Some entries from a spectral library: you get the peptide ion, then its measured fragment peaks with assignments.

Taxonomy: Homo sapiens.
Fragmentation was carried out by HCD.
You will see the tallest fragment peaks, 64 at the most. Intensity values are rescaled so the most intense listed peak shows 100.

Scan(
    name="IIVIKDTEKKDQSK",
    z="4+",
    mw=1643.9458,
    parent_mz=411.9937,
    m_z=[102.055, 104.053, 110.071, 120.081, 129.102, 130.086, 136.075, 147.113, 159.091, 175.119, 185.164, 199.180, 213.159, 216.134, 217.081, 219.148, 227.175, 234.144, 242.185, 244.128, 294.147, 331.161, 344.194, 345.175, 357.210, 358.700, 362.202, 367.212, 440.576, 445.730, 473.599, 477.229, 480.245, 482.256, 501.739, 509.748, 510.249, 511.293, 511.630, 530.768, 531.262, 535.287, 539.771, 545.294, 566.791, 587.306, 594.811, 595.311, 602.315, 603.818, 609.290, 645.340, 651.353, 651.852, 660.362, 709.340, 709.895, 710.406, 715.394, 733.415, 845.418, 963.503, 1060.522, 1078.539],
    relInt=[4, 5, 4, 10, 80, 8, 13, 12, 3, 7, 100, 54, 25, 3, 3, 5, 12, 7, 5, 6, 4, 3, 5, 8, 3, 3, 8, 8, 6, 6, 16, 11, 4, 10, 3, 7, 27, 4, 7, 7, 4, 3, 23, 7, 21, 6, 12, 14, 6, 60, 10, 4, 6, 8, 43, 9, 9, 7, 3, 6, 4, 7, 4, 12],
    ann=["immonium E", "", "", "", "y1-H2O", "y1-NH3", "", "y1", "", "", "internal-IV-CO", "a2", "internal-IV", "y2-H2O", "internal-DT", "", "b2", "y2", "internal-IK", "internal-KD", "", "", "y3-H2O", "y3-NH3", "internal-IKD", "y6-NH3^2", "y3", "y6^2", "y11^3", "", "y12^3", "y4", "", "y8^2", "", "", "", "y13^3", "y13^3+i", "y9-H2O^2", "y9-NH3^2", "", "y9^2", "", "", "", "y10-H2O^2", "y10-NH3^2", "", "y10^2", "", "", "y11-H2O^2", "y11-NH3^2", "y11^2", "", "y12^2", "", "", "y6", "", "y8", "y9-H2O", "y9"]
)
Certainty: confident

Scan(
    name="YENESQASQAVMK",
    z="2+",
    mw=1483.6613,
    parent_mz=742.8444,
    m_z=[119.050, 129.067, 129.103, 130.087, 136.066, 136.077, 147.114, 199.073, 202.088, 216.100, 226.084, 239.095, 244.094, 260.144, 265.120, 278.155, 287.136, 293.115, 299.064, 313.117, 327.135, 331.127, 355.128, 358.173, 377.224, 386.205, 398.171, 404.226, 407.161, 448.262, 457.245, 469.208, 473.168, 491.182, 508.208, 519.180, 536.201, 576.323, 606.209, 623.237, 654.327, 663.353, 672.340, 725.322, 725.811, 734.284, 734.396, 735.389, 816.347, 845.426, 862.455, 915.441, 931.491, 932.462, 949.484, 1060.507, 1078.529, 1079.310, 1175.542, 1192.576, 1319.768, 1322.615, 1332.584, 1333.571],
    relInt=[4, 4, 12, 10, 4, 100, 23, 4, 15, 20, 28, 4, 42, 6, 89, 46, 13, 67, 9, 10, 3, 12, 5, 4, 23, 5, 4, 3, 26, 22, 4, 5, 4, 4, 9, 4, 15, 12, 4, 3, 4, 58, 4, 4, 4, 3, 62, 17, 3, 19, 41, 3, 3, 3, 100, 4, 23, 3, 10, 63, 4, 4, 13, 4],
    ann=["", "", "y1-H2O", "y1-NH3", "", "immonium Y", "y1", "", "", "internal-SQ", "internal-EN-H2O", "", "internal-EN", "y2-H2O", "a2", "y2", "internal-SQA", "b2", "", "internal-NES-H2O", "", "internal-NES", "", "internal-ASQA", "y3", "internal-SQAV", "", "", "b3", "y4", "", "", "", "", "a4", "b4-NH3", "b4", "y5", "b5-NH3", "b5", "", "y6", "", "", "", "", "y7", "", "", "y8-NH3", "y8", "", "", "y9-NH3", "y9", "y10-H2O", "y10", "", "y11-NH3", "y11", "", "", "", ""]
)
Certainty: confident